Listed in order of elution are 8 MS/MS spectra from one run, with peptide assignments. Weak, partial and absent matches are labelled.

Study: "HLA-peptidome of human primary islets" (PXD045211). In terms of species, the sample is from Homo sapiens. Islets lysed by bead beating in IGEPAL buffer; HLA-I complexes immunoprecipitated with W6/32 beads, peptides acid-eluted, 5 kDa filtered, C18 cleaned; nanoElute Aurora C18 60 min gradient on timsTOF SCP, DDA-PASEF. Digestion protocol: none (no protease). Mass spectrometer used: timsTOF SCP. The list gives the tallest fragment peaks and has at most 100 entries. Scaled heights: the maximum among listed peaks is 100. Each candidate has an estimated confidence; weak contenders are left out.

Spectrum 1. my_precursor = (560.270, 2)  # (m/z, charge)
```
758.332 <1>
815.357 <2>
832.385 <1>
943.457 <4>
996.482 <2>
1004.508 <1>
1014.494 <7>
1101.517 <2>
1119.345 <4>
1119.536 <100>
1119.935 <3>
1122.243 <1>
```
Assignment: DELRDEGKAS (fairly confident, 90%)
Share of listed intensity explained: 91%
Bonds covered: 5 of 9
Explained peaks: 1119.54 = parent, 1014.49 = b9, 943.46 = b8, 815.36 = b7, 996.48 = b9-H2O, 758.33 = b6, 1004.51 = y9

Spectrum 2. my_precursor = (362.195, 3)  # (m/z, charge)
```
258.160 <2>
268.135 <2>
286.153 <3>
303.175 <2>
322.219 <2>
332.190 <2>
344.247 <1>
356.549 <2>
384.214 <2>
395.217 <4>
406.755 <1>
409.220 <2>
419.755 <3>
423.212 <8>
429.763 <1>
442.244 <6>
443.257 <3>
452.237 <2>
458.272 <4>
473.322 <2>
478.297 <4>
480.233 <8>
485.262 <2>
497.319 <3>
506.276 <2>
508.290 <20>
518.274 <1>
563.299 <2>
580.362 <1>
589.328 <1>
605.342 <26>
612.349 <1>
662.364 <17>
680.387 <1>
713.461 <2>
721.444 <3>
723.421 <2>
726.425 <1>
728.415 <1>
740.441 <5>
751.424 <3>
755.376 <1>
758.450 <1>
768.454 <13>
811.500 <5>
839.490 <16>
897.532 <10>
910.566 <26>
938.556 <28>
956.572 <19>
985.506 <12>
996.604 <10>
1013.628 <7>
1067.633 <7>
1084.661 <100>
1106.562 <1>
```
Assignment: REHGPFRSV (confident, 99%)
Share of listed intensity explained: 22%
Bonds covered: 4 of 8
Explained peaks: 605.34 = y5, 508.29 = y4, 662.36 = y6, 423.21 = b3, 480.23 = b4, 395.22 = a3, 286.15 = b2, 258.16 = a2, 452.24 = a4, 303.18 = y5^2+

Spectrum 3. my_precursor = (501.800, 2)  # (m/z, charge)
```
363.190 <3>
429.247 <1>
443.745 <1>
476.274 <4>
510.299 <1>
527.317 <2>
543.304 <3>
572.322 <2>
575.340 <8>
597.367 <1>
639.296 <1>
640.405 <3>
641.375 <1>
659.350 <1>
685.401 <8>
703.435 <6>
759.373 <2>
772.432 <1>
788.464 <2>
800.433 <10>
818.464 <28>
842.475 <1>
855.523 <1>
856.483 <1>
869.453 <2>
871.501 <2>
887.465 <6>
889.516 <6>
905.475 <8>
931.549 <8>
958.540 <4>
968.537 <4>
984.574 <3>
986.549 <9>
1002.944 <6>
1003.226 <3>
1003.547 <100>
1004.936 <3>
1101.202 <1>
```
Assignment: AIDKVLSEK (confident, 99%)
Share of listed intensity explained: 25%
Bonds covered: 7 of 8
Explained peaks: 818.46 = y7, 931.55 = y8, 575.34 = y5, 703.44 = y6, 476.27 = y4, 363.19 = y3, 640.41 = b6, 527.32 = b5, 510.30 = b5-NH3, 856.48 = b8

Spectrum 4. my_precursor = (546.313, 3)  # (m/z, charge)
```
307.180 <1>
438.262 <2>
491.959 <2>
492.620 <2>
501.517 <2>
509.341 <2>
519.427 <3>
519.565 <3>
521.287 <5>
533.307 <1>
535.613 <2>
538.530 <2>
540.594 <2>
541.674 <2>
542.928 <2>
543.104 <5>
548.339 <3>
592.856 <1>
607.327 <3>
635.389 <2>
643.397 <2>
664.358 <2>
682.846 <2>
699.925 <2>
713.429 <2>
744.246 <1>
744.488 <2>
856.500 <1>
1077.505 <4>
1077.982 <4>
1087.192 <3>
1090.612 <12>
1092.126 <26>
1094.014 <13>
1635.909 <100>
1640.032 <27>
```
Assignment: none found

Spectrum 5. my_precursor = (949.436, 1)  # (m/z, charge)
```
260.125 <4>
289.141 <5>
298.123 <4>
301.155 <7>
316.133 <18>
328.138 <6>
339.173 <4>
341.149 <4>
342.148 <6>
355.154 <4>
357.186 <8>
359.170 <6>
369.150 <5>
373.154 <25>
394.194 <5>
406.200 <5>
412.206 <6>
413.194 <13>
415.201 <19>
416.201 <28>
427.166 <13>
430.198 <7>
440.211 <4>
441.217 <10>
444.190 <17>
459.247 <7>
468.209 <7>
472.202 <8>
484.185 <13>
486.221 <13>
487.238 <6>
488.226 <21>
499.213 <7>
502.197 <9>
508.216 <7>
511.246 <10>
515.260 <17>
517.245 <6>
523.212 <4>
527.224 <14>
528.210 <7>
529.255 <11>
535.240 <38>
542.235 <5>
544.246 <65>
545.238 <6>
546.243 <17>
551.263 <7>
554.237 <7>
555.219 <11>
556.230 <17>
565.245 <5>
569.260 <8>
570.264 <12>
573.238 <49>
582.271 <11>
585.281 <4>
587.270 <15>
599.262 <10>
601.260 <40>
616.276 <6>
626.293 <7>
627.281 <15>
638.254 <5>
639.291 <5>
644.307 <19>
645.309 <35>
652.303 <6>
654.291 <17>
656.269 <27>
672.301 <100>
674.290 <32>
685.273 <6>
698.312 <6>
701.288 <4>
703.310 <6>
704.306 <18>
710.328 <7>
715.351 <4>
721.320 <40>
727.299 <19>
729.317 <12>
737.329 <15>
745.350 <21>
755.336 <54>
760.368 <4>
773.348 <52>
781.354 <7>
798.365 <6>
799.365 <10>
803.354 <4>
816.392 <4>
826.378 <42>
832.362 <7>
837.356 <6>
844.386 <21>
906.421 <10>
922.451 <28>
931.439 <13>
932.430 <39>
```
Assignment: VEWEGATAS (fairly confident, 95%)
Share of listed intensity explained: 43%
Bonds covered: 7 of 8
Explained peaks: 672.30 = b6, 544.25 = b4, 755.34 = b7-H2O, 773.35 = b7, 826.38 = b8-H2O, 601.26 = b5, 721.32 = y7, 535.24 = y6, 373.15 = int(WEG), 844.39 = b8, 745.35 = a7, 415.20 = b3, 644.31 = a6, 444.19 = int(WEGA), 654.29 = b6-H2O, 931.44 = parent-H2O, 502.20 = int(EWEG), 832.36 = y8-H2O, 301.16 = int(GATA), 703.31 = y7-H2O, 406.20 = y5, 816.39 = a8, 260.13 = y3-H2O

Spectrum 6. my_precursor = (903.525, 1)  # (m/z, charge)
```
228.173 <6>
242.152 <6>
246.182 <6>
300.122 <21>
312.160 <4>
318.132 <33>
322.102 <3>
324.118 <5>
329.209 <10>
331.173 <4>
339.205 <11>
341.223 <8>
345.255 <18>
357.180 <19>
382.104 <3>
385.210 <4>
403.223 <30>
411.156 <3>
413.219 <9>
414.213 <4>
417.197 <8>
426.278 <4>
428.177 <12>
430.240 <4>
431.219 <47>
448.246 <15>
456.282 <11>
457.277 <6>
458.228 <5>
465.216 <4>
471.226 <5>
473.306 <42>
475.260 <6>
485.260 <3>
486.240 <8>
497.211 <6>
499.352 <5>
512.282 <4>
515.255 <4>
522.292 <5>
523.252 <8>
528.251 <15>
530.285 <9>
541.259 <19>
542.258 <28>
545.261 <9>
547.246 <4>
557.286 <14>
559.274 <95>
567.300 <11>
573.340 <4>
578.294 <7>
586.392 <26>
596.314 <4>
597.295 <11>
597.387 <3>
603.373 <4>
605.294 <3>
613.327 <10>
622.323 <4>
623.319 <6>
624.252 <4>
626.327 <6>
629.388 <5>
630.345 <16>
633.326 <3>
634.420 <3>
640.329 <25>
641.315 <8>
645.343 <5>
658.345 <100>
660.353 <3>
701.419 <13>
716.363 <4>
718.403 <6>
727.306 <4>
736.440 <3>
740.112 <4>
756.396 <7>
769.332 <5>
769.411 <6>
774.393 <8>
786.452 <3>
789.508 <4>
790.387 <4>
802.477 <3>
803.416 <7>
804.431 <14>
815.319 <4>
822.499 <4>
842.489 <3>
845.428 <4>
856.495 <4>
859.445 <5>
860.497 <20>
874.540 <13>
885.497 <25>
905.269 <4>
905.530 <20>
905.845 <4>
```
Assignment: TTDIQVKV (confident, 99%)
Share of listed intensity explained: 56%
Bonds covered: 7 of 7
Explained peaks: 658.35 = b6, 559.27 = b5, 431.22 = b4, 473.31 = y4, 318.13 = b3, 403.22 = a4, 542.26 = b5-NH3, 586.39 = y5, 640.33 = b6-H2O, 885.50 = parent-H2O, 357.18 = int(DIQ), 541.26 = b5-H2O, 345.26 = y3, 630.35 = a6, 701.42 = y6, 456.28 = y4-NH3, 413.22 = b4-H2O, 641.32 = b6-NH3, 341.22 = int(IQV), 228.17 = y2-H2O, 246.18 = y2, 769.41 = b7-NH3, 242.15 = int(IQ), 458.23 = int(TDIQ), 802.48 = y7, 786.45 = b7

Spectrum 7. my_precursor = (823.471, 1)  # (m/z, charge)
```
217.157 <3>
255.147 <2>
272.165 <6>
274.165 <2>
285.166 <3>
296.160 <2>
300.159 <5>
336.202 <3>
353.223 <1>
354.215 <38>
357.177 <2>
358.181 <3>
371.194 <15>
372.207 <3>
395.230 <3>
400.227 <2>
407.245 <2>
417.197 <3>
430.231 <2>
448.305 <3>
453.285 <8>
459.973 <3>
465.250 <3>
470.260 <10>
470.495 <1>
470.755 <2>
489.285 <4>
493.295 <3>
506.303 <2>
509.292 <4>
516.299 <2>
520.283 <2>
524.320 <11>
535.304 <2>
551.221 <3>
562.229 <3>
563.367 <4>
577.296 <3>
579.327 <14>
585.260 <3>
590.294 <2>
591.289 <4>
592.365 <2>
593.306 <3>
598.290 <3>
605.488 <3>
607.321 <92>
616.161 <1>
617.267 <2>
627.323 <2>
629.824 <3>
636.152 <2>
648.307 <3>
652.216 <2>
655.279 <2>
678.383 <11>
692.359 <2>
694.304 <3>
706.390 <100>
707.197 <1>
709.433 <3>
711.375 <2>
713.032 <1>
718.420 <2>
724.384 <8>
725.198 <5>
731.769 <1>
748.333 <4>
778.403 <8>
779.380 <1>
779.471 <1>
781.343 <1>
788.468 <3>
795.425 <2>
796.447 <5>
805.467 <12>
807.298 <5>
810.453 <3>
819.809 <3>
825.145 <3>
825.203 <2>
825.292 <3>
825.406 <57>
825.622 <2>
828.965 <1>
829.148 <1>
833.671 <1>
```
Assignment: DAIAVHVV (fairly confident, 95%)
Share of listed intensity explained: 55%
Bonds covered: 5 of 7
Explained peaks: 706.39 = b7, 607.32 = b6, 354.22 = y3, 371.19 = b4, 579.33 = a6, 805.47 = parent-H2O, 524.32 = y5, 470.26 = b5, 453.29 = y4, 272.17 = a3, 300.16 = b3, 336.20 = y3-H2O, 217.16 = y2, 407.25 = int(AVHV)

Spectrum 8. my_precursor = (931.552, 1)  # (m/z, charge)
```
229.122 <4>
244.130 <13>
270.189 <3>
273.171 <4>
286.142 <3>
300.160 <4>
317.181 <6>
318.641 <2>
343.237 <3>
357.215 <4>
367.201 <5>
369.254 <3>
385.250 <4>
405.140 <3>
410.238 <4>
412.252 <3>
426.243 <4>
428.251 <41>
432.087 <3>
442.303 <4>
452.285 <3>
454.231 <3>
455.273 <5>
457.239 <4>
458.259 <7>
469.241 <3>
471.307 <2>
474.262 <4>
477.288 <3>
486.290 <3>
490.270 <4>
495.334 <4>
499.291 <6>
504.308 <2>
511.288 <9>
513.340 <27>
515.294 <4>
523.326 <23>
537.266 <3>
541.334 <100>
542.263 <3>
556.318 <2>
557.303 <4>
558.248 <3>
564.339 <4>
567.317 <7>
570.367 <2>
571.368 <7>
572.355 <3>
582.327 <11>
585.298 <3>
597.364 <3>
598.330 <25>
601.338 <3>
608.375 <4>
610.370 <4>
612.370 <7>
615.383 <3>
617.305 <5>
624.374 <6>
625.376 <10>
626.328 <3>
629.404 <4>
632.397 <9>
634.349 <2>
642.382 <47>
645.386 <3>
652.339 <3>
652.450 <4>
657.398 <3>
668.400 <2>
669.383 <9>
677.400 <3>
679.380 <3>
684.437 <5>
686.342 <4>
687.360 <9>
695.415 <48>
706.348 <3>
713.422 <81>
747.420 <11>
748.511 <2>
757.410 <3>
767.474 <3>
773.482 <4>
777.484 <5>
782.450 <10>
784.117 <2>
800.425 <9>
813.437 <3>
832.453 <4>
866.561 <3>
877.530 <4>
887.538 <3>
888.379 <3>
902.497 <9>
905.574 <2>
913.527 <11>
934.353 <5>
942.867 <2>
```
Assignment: ALDKITASL (confident, 99%)
Share of listed intensity explained: 57%
Bonds covered: 6 of 8
Explained peaks: 541.33 = b5, 713.42 = b7, 695.42 = b7-H2O, 642.38 = b6, 428.25 = b4, 513.34 = a5, 523.33 = b5-H2O, 244.13 = int(DK), 913.53 = parent-H2O, 747.42 = y7, 782.45 = b8-H2O, 632.40 = y6, 458.26 = int(DKIT), 624.37 = b6-H2O, 357.22 = int(LDK), 229.12 = int(LD), 300.16 = b3, 410.24 = b4-H2O, 615.38 = y6-NH3, 343.24 = int(KIT), 486.29 = y5-H2O, 504.31 = y5